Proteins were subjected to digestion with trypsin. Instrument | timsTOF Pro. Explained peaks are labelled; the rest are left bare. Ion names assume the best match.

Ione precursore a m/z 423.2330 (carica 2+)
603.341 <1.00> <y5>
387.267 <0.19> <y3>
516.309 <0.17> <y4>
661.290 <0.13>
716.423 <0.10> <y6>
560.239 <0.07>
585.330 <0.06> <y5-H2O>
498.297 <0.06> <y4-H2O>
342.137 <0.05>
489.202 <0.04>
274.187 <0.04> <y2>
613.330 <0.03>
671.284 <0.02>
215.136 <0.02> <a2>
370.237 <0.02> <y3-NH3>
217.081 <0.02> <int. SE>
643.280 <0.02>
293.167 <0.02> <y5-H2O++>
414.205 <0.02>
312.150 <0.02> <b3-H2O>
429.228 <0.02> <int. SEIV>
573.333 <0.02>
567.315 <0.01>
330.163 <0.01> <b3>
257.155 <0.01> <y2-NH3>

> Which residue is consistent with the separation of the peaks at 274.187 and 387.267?
The step is 113.080; leucine or isoleucine (L/I) has residue mass 113.084 and matches it.

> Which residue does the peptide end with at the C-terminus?
Residue: arginine (R).

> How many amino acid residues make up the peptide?
7 residues in total.

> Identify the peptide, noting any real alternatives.
ELSEIVR - 99%

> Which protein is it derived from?
Mannitol-1-phosphate 5-dehydrogenase (PDIGIT_LOCUS10693, A0A9W4XR37), residues 247 to 253.